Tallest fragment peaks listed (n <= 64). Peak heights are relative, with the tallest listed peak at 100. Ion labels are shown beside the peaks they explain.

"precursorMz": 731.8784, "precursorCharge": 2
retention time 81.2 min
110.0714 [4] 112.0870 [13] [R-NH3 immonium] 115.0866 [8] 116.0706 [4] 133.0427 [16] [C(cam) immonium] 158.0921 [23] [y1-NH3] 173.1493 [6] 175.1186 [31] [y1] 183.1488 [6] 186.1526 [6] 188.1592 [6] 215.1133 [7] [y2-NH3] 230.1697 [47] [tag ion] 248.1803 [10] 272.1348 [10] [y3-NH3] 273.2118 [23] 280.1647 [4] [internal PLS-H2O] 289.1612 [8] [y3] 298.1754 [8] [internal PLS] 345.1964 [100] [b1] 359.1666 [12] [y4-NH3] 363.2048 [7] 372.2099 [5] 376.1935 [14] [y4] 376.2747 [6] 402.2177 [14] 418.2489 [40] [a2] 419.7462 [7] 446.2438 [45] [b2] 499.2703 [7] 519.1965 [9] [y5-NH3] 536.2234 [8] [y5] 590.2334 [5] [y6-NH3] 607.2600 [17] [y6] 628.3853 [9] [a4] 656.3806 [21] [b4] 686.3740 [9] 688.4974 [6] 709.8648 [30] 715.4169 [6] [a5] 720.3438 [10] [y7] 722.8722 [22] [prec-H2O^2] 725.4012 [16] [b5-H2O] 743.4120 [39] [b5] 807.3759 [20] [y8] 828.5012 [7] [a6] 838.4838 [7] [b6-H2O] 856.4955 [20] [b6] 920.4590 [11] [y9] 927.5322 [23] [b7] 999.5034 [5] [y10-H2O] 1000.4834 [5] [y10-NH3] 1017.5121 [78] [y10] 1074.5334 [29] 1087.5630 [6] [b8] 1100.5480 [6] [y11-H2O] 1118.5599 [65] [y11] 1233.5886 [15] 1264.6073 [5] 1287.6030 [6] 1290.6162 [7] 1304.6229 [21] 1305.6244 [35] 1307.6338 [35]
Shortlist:
1. [TMT6plex]-DTPLSLAC[Carbamidomethyl]SGGR, probability 99%
Molecular formula: C57[13C]4H104N17[15N]O21S | Precursor error: -1.8 ppm | Bond coverage: 10 of 11 | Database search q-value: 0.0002

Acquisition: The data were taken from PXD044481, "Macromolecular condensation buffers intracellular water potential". Sample: Mus musculus. Sample details: material: primary lung fibroblasts; tmt channels: control, hypoosmotic, hyperosmotic, low temperature, high temperature (duplicates) mixed in one run. enzyme=trypsin. Fragment spectra were generated by HCD and measured on Q Exactive.